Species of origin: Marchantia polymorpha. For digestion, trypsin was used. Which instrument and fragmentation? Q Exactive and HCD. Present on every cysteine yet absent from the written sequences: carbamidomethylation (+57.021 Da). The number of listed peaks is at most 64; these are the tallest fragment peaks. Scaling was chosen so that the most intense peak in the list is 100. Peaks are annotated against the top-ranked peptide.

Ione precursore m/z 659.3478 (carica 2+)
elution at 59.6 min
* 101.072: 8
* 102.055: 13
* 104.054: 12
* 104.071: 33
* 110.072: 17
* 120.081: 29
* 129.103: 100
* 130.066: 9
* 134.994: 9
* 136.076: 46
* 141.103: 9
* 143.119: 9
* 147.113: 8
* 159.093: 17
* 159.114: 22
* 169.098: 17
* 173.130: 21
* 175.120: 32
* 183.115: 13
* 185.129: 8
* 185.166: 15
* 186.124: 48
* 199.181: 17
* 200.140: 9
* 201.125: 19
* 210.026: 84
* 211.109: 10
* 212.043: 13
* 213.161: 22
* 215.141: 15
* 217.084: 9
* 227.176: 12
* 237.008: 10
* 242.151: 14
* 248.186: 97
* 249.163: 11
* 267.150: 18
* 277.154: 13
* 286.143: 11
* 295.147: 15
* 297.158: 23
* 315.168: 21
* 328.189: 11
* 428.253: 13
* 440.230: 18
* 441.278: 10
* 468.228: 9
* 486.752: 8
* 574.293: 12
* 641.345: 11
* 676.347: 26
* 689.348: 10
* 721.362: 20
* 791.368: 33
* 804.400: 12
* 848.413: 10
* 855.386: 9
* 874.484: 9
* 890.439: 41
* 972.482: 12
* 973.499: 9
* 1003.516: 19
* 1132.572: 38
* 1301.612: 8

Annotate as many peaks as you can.
immonium E: 102.055
b2-NH3: 169.098
y1: 175.120
b2: 186.124
b3-H2O: 297.158
b3: 315.168
int(IVD): 328.189
b4: 428.253
y5: 676.347
y6: 791.368
y7: 890.439
y8: 1003.516
y9: 1132.572

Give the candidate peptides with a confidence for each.
GKEIVDLCLDR (very strong, 99%)

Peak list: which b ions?
b2, b3 and b4.